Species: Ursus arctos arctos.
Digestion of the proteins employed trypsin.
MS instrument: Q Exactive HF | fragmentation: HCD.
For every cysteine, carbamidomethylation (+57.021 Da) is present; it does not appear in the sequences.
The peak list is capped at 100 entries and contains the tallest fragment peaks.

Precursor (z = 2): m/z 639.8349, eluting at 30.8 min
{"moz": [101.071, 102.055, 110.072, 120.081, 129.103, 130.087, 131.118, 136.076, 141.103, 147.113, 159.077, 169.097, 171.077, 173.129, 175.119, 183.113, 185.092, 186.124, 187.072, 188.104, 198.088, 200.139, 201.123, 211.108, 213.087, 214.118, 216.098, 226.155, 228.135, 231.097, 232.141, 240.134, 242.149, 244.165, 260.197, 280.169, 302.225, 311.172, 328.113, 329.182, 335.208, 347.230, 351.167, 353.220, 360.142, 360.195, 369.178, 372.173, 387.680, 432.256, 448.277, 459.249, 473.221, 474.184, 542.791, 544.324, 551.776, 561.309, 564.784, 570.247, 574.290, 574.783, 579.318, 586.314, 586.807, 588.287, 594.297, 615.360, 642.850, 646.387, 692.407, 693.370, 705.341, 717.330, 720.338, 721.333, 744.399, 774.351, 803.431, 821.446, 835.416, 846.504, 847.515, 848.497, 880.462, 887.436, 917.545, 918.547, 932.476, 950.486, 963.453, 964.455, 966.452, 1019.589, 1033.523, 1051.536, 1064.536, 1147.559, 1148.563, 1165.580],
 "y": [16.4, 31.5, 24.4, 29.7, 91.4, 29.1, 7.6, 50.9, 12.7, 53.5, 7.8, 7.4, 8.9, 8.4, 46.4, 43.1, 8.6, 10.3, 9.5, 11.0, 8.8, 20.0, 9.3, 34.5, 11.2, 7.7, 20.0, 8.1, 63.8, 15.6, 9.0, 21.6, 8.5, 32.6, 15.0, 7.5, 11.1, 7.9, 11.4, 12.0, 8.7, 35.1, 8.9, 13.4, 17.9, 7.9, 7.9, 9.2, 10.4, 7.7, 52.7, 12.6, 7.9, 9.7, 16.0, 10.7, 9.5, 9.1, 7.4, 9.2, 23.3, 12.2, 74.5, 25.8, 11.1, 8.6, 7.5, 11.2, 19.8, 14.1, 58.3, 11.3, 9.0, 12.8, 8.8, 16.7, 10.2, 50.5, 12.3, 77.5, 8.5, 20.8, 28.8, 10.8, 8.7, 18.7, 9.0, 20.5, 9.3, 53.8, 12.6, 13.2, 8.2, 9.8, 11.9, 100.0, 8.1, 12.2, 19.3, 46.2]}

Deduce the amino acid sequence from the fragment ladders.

With a charge of 2+, the precursor at m/z 639.8349 amounts to 1277.655 Da as a neutral molecule.

The y series is read from the C-terminus and starts from water plus a proton (19.018):
y1 147.113: +128.095 = K
y2 260.197: +113.084 = L/I
y3 347.230: +87.033 = S
y4 448.277: +101.047 = T
y5 579.318: +131.041 = M
y6 692.407: +113.089 = L/I
y7 821.446: +129.039 = E
y8 950.486: +129.040 = E
y9 1051.536: +101.050 = T
y10 1165.580: +114.044 = N
How far from the last y ion to MH+? 113.08 = L/I

In the b series, reading runs from the N-terminus and begins at a proton (1.007):
b2 228.135: +227.128 = tentatively A + R, or L/I + N, or Q + V, order unknown
b3 329.182: +101.047 = T

This spectrum was matched to INTEEIMTSLK, which has a computed mass of 1277.654 Da. Caveat: nothing in these steps tells L from I.

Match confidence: secure
Marked peaks: y(9) = 1051.536; y(1)-H2O = 129.103; y(7) = 821.446; y(5) = 579.318; b(2) = 228.135; y(6) = 692.407; y(8) = 950.486; y(1) = 147.113; y(4) = 448.277; y(10) = 1165.580; int SL-H2O = 183.113; y(3) = 347.230; b(2)-NH3 = 211.108; E immonium = 102.055; y(1)-NH3 = 130.087; y(10)-H2O^2 = 574.290; int NT = 216.098; a(2) = 200.139; int TEE = 360.142; int TE = 231.097; y(2) = 260.197; y(7)-H2O = 803.431; y(10)-NH3^2 = 574.783; y(10)-H2O = 1147.559; b(3) = 329.182; y(9)-H2O = 1033.523; int TE-H2O = 213.087; int NT-CO = 188.104; int NTEE = 474.184; int SL = 201.123; y(8)-H2O = 932.476; b(5)-NH3 = 570.247; y(5)-H2O = 561.309; int NT-H2O = 198.088; int SL-CO = 173.129; b(3)-H2O = 311.172